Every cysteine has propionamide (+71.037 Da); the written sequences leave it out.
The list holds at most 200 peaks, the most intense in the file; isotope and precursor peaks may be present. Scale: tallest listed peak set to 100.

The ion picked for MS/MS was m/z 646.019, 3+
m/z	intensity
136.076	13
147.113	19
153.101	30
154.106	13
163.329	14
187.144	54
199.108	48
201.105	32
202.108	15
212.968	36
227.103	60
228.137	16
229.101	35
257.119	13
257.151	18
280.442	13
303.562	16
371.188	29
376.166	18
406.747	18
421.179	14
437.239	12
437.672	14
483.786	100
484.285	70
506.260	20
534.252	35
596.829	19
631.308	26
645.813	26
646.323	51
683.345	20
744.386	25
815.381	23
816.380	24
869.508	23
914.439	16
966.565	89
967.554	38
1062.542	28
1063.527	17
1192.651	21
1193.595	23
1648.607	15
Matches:
* LE[+14.0157]NYPIPEPGPNEVLLK 90%
Calculated monoisotopic mass: 1935.0353 Da; Bond coverage: 10 of 16; Neutral mass: 1935.035 Da; Residues the ladder does not order: L1-E2, P7-E8, P11-V14
Annotated peaks:
136.076: immonium Y
147.113: y1
187.144: y3++
199.108: internal PE-CO
227.103: internal PE
257.151: b2
371.188: b3
406.747: y7++
437.239: internal PIPE
483.786: y9++
484.285: y9++ 13C
506.260: a4
534.252: b4
596.829: y11++
631.308: b5
744.386: b6
869.508: y8
966.565: y9
1192.651: y11

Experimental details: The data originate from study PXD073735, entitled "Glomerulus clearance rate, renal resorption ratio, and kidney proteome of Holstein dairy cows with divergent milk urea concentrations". The sample was sourced from Bos taurus. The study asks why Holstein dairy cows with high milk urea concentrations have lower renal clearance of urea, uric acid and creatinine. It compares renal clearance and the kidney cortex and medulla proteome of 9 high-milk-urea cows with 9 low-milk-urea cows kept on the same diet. Proteolytic enzyme: trypsin. Source instrument: Q Exactive HF.